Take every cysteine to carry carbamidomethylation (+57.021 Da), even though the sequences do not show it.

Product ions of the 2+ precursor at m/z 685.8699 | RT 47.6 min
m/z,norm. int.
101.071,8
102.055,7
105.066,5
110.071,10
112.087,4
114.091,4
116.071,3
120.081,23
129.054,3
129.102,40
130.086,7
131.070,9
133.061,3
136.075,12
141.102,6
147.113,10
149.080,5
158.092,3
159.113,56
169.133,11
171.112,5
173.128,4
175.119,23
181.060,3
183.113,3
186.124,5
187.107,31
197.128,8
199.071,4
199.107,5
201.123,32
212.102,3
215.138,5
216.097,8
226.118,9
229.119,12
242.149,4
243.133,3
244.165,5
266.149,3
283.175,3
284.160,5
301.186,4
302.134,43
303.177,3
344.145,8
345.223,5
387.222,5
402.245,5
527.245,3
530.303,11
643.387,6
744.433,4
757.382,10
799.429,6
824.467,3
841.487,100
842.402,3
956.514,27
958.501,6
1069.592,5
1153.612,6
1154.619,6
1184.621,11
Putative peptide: SVDIDPTIQQVR
How sure: confident
Other possibilities: none in contention
Mods: none
Calculated mass: 1369.7201 Da
Precursor error: +3.7 ppm
Cleavages seen: 9 of 11
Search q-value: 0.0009
Taxon: Mus musculus
Precursor neutral mass: 1369.725 Da
Specificity: one end was not made by the enzyme
Order not shown by the fragments: S1-V2, Q10-V11
Annotated peaks:
mz,ion
101.07,Q immonium
112.09,R-NH3 immonium
158.09,y_1-NH3
159.11,a_2
171.11,int. PT-CO
175.12,y_1
187.11,b_2
197.13,int. TI-H2O
199.11,int. PT
201.12,int. DI-CO
215.14,int. TI
229.12,int. DI
242.15,int. IQ
302.13,b_3
344.15,int. DID
402.25,y_3
530.30,y_4
643.39,y_5
744.43,y_6
824.47,y_7-NH3
841.49,y_7
956.51,y_8
1069.59,y_9
1184.62,y_10

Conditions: Material from Mus musculus was analysed. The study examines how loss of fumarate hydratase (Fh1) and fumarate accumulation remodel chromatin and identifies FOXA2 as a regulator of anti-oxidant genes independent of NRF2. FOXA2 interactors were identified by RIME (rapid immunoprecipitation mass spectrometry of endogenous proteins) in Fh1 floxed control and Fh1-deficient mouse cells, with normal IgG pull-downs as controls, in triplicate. Digestion protease: trypsin. MS2 spectra: HCD, acquired on Q Exactive HF.